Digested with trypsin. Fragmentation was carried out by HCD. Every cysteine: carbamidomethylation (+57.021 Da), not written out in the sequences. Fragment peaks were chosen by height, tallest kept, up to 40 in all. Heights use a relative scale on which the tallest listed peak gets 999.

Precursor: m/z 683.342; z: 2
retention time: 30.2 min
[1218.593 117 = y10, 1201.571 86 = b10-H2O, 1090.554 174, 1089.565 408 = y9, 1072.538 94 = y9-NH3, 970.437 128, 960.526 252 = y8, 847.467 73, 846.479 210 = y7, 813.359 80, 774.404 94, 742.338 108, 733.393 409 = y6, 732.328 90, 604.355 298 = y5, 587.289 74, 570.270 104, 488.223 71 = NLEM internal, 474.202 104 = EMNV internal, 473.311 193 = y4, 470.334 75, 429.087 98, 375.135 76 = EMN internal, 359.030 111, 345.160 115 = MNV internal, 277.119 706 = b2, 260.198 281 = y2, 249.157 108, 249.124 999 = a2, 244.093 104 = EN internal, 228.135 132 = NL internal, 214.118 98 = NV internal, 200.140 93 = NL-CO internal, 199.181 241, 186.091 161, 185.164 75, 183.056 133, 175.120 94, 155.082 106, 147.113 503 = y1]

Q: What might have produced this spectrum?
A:
  FEENLEMNVIK (0.99)

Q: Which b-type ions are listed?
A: b2.

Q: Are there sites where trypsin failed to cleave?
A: Zero missed sites.

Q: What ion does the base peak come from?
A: You are looking at a2 at m/z 249.124, which corresponds to the first 2 residues (FE), charge 1+, minus CO.

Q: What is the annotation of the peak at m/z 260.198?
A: The peak at m/z 260.198 is assigned to y2, which represents the last 2 residues (IK), charge 1+.